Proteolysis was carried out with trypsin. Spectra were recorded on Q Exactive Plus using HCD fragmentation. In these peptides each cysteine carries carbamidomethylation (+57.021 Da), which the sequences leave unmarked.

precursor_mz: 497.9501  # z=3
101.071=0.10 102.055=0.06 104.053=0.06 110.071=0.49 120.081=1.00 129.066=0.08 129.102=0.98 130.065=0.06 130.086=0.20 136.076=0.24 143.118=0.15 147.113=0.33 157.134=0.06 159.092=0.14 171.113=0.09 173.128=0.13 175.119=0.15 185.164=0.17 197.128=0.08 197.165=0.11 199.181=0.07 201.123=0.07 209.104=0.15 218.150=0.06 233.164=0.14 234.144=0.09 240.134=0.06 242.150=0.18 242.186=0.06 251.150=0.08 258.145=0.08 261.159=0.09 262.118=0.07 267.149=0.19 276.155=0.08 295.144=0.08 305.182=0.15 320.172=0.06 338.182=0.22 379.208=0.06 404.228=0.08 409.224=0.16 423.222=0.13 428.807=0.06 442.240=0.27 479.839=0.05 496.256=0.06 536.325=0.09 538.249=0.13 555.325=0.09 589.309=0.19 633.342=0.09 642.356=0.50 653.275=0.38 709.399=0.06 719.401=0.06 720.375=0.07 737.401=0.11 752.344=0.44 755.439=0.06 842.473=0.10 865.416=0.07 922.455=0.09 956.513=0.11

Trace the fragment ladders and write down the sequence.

Neutral mass 1490.828 Da (precursor m/z 497.9501, 3+).

Take water plus a proton (19.018) as the start and read the y series from the C-terminus:
y1 147.113: +128.095 = K
y2 234.144: +87.031 = S
y3 305.182: +71.038 = A
y4 442.240: +137.058 = H
y5 555.325: +113.085 = L/I
y6 642.356: +87.031 = S
y7 755.439: +113.083 = L/I
y8 842.473: +87.034 = S
y9 956.513: +114.040 = N
Delta mass, final y ion to intact peptide (MH+): 535.32 = a gap that this step does not resolve

The b ions, taken from the N-terminus, build up from a proton (1.007):
b2 242.186: +241.179 = a gap that could be K + L/I
b4 536.325: +294.139 = possibly F + F
b6 737.401: +201.076 = a gap that could be N + S

Combined: [241.179][294.139]NSLSLHASK. These steps give only the mass of each gap. Leu and Ile weigh the same, so both are written L.

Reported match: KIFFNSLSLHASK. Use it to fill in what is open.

KI accounts for the 241.179 gap (calc. 241.179).
FF accounts for the 294.139 gap (calc. 294.137).
Whole peptide: calculated 1490.825 Da, measured 1490.828.

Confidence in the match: 99%
Matched peaks: {"F immonium": 120.08, "y1-H2O": 129.10, "y6": 642.36, "H immonium": 110.07, "y1": 147.11, "y4": 442.24, "SLH internal": 338.18, "y1-NH3": 130.09, "y3": 305.18, "y9": 956.51, "b6": 737.40, "y8": 842.47, "b5-NH3": 633.34, "y2": 234.14, "y5": 555.33, "b4": 536.33, "b6-NH3": 720.38, "y7": 755.44, "SLH-H2O internal": 320.17, "b2": 242.19, "a6": 709.40}
Likely co-fragmented peptide: AGLVDDFEK (2+), giving b2 129.07, b3 242.15, y2 276.16, y3 423.22, y4 538.25, y5 653.28, y6 752.34, y8 922.46